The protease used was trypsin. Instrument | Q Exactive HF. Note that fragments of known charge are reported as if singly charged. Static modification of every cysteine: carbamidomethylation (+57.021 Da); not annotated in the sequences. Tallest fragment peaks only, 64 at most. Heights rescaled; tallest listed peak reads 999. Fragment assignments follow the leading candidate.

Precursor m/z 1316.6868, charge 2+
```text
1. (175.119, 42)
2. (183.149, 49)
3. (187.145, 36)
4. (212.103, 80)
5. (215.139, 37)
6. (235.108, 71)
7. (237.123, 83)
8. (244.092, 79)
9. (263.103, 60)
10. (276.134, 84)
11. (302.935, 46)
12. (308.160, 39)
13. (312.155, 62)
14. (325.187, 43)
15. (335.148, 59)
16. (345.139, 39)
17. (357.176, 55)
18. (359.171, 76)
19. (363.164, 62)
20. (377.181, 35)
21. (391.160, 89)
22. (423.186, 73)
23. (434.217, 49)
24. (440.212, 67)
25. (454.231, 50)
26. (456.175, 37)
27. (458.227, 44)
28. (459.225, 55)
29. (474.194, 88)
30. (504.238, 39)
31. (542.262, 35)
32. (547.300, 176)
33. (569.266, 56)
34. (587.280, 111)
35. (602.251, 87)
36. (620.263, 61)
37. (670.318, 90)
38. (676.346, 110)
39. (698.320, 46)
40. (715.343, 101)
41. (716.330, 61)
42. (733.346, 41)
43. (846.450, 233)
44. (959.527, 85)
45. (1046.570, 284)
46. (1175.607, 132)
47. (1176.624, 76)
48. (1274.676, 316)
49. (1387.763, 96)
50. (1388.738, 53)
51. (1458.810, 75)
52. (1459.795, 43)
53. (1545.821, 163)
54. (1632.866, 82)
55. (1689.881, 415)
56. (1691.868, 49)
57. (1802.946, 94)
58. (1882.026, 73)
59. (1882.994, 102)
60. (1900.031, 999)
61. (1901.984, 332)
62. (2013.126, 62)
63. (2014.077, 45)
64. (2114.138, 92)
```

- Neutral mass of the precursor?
  Using (m/z − 1.00728) × 2, the mass is 2631.359 Da.

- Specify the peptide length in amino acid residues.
  25 residues.

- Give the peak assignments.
  y1 +R (175.12), y2 +C (335.15), y3 +V (434.22), y4 +L (547.30), y5 +E (676.35), y7 +GL (846.45), y8 +L (959.53), y9 +S (1046.57), y10 +E (1175.61), y11 +V (1274.68), y12 +I (1387.76), y13 +A (1458.81), y14 +S (1545.82), y15 +S (1632.87), y16 +G (1689.88), y17 +I (1802.95), y18 +P (1900.03), y19 +L (2013.13), y20 +T (2114.14), b3 +GAD (244.09), b4 +F (391.16), b6 +QT (620.26), b7 +L (733.35), y18-H2O (1882.03), y18-NH3 (1882.99), b6-H2O (602.25), b7-H2O (715.34), b7-NH3 (716.33), a4 (363.16), internal-TL-CO (187.15), internal-TL (215.14), internal-DF-CO (235.11), internal-DF (263.10), internal-FQ (276.13), internal-FQT-H2O (359.17), internal-FQT (377.18)

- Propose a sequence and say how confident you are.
  * GADFQTLPIGSSAIVESLGLELVCR 99%

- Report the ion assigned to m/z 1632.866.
  Peak at m/z 1632.866, assigned y15: the last 15 residues (SSAIVESLGLELVCR), charge 1+.

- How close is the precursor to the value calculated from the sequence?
  Calculation gives m/z 1316.6862, hence an error of +0.5 ppm.